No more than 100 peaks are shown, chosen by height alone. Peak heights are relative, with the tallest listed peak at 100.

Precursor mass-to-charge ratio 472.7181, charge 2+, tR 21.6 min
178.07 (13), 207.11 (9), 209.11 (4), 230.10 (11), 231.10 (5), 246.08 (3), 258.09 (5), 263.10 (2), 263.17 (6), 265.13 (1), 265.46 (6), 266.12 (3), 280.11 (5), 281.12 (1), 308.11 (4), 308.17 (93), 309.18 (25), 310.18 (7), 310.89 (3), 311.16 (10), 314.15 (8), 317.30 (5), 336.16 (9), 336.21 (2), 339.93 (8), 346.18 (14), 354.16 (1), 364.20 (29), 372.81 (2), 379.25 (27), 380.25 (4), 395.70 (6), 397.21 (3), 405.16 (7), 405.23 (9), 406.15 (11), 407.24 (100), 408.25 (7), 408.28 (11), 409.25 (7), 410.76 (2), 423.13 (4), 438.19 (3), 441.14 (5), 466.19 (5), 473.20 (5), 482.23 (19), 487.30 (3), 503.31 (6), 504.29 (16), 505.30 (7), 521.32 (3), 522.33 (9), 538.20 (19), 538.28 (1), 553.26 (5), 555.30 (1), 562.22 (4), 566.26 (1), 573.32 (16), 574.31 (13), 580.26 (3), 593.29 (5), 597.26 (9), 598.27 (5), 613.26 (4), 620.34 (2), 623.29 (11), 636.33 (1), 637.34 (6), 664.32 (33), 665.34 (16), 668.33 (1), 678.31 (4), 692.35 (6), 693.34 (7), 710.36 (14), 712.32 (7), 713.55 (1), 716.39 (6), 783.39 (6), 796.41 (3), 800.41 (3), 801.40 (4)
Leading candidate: AHVVPC(cam)FD [0.85]
Elemental formula: C42H61N11O12S
Precursor error: -0.6 ppm
Explained intensity: 41%
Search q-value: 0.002
Measured neutral mass: 943.422 Da
Residues the ladder does not order: A1-V3, F7-D8
Fragment ions: 441.14 = y3, 538.20 = y4, 308.17 = b3, 407.24 = b4, 504.29 = b5, 664.32 = b6, 263.10 = y2-H2O, 423.13 = y3-H2O, 636.33 = a6, 336.21 = internal HVV, 405.16 = internal PC(cam)F, 309.18 = b3 isotope, 310.18 = b3 2nd isotope, 408.25 = b4 isotope, 505.30 = b5 isotope

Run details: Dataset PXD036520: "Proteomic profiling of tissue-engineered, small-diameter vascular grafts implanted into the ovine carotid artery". The biological material was derived from Ovis aries. Proteomic profiling of biodegradable small-diameter tissue-engineered vascular grafts explanted from the sheep carotid artery after long-term implantation, to find molecular signatures of graft remodelling or failure. Grafts are compared with intact contralateral carotid arteries from the same animals. The protease used was trypsin. The mass spectrometer was timsTOF Pro.